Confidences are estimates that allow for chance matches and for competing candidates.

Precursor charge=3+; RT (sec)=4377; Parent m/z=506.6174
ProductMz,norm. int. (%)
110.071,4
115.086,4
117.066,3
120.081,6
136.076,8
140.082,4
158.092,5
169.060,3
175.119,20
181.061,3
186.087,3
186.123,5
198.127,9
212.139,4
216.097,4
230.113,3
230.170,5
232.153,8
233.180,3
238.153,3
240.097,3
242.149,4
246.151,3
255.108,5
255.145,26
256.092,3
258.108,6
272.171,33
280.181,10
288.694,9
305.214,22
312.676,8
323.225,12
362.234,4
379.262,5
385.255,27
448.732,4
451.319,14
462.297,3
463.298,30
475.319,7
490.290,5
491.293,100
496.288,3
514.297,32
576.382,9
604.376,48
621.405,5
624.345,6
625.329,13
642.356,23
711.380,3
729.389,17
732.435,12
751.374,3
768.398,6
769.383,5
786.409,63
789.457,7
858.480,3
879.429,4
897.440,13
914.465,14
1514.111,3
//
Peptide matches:
  [TMTpro]-WLQGSQELPR (99%)
Elemental formula: C62[13C]7H109N17[15N]2O19
Calculated mass: 1516.8323 Da
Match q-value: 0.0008
Peak labels:
- y1, 175.119
- y2, 272.171
- y3, 385.255
- y4, 514.297
- y5, 642.356
- y6, 729.389
- y7, 786.409
- y8, 914.465
- b1, 491.293
- b2, 604.376
- b3, 732.435
- b4, 789.457
- y1-NH3, 158.092
- y2-NH3, 255.145
- y4-H2O, 496.288
- y5-H2O, 624.345
- y5-NH3, 625.329
- y5-H2O²⁺, 312.676
- y6-H2O, 711.380
- y7-H2O, 768.398
- y7-NH3, 769.383
- y8-NH3, 897.440
- y8-H2O²⁺, 448.732
- b5-H2O, 858.480
- a1, 463.298
- a2, 576.382
- int. QG, 186.087
- int. SQ, 216.097
- int. QE-CO, 230.113
- int. QE-H2O, 240.097
- int. LQ, 242.149
- int. QE, 258.108
- tag ion, 305.214

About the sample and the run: The sample was sourced from Homo sapiens. Proteolysis: trypsin. The fragmentation method was HCD, and the measurements were made on Orbitrap Exploris 480.